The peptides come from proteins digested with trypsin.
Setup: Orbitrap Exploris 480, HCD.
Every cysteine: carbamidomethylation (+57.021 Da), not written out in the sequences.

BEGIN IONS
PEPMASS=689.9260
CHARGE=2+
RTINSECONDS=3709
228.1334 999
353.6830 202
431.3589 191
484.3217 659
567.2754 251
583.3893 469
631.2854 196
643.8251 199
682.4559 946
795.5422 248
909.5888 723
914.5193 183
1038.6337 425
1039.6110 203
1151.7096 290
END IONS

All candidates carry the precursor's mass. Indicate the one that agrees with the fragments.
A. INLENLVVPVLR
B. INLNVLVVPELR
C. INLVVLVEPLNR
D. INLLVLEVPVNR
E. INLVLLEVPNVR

A, namely INLENLVVPVLR. The b and y ion matches total 8 for A, 3 for B, 3 for C, 3 for D and 3 for E.

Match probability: 99%
What each peak is:
484.3217,y(4)
583.3893,y(5)
682.4559,y(6)
795.5422,y(7)
909.5888,y(8)
1038.6337,y(9)
1151.7096,y(10)
228.1334,b(2)
567.2754,b(5)-NH3